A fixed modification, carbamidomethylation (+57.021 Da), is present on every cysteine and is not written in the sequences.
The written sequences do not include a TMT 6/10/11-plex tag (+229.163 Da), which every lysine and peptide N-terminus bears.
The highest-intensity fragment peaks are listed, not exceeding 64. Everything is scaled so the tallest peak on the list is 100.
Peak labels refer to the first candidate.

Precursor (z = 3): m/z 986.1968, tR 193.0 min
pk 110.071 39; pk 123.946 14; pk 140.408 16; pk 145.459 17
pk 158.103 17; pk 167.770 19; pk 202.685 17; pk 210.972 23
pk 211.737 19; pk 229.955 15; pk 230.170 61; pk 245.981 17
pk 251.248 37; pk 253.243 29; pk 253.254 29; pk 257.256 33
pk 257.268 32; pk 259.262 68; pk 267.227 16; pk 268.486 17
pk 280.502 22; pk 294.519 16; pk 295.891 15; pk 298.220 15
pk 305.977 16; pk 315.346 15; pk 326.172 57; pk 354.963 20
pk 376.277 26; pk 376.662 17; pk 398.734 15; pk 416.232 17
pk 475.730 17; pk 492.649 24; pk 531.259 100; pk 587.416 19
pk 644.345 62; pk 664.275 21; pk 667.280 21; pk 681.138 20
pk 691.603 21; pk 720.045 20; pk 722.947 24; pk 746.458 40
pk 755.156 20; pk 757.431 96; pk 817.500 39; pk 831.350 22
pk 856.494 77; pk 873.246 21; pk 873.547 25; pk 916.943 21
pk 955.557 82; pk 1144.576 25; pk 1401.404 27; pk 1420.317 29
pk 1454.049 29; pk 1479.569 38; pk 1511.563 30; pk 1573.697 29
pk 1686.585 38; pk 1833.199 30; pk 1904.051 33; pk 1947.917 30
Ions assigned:
376.277  y1 +K
746.458  y5
817.500  y6 +A
416.232  b2 +AD
531.259  b3 +D
644.345  b4 +I
757.431  b5 +L
856.494  b6 +V
955.557  b7 +V
326.172  internal PLD
110.071  imm(H)
230.170  tag ion
Possible sequences:
#1 ADDILVVPLDMVEFDTHAAAVEK (prob. 0.90)
Formula: C127[13C]8H216N28[15N]2O41S
Theoretical neutral mass: 2955.5669 Da
Error: +0.6 ppm
Explained intensity: 36%
Cleavages seen: 9 of 22
Protein match: Dehydrogenase/reductase SDR family member 7 (MGAL_10B091512, A0A8B6GR12)
Species: Mytilus galloprovincialis
Observed mass: 2955.569 Da
Order not shown by the fragments: A1-D2, P8-H17, A19-E22

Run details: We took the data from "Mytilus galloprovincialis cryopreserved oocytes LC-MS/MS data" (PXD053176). Species of origin: Mytilus galloprovincialis. Enzymatic digestion was performed using trypsin. The instrument in this experiment was LTQ Orbitrap Elite.